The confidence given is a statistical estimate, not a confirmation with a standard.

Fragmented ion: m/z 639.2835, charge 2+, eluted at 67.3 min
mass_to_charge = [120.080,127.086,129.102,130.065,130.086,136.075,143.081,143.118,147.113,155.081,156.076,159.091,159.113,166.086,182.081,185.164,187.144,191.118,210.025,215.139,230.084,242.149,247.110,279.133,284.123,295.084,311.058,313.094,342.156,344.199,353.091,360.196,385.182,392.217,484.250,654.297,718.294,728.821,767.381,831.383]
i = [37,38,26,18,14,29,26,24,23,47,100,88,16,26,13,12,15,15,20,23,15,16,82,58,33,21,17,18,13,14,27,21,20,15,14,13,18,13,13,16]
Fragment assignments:
156.076	y_1 +H
342.156	y_2 +W
718.294	y_5 +TQM[Oxidation]
831.383	y_6 +L
155.081	b_2 +GP
284.123	b_3 +E
654.297	y_5-CH4SO
767.381	y_6-CH4SO
127.086	a_2
136.075	immonium Y
159.091	immonium W
Peptide candidates:
1. GPEYLTQM[Oxidation]WH	firm
Modifications: oxidation on M8
Monoisotopic mass: 1276.5547 Da
Precursor error: -1.7 ppm
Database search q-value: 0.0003
Order not fixed by the main ion series: G1-P2, T6-M8

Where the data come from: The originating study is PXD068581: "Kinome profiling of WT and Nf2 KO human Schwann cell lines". The biological source of the sample is Homo sapiens. Kinome profiling of an immortalized human Schwann cell line (02.3 2lambda) comparing a control line with three NF2 knockout clones generated by CRISPR-Cas9, to find kinases altered by NF2 loss in schwannoma models. Kinases were enriched by multiplexed inhibitor beads and measured by LC-MS/MS. Sample conditions: strain: hTERT ipn02.3 2lambda Schwann cell line; material: cultured Schwann cells; genotype: NF2 knockout; clone: NF2 knockout clone 3; medium: DMEM with 10% fetal bovine serum; extract: multiplexed kinase inhibitor bead (MIB) enrichment. Proteolysis: trypsin. Fragment spectra were generated by HCD and measured on Q Exactive HF.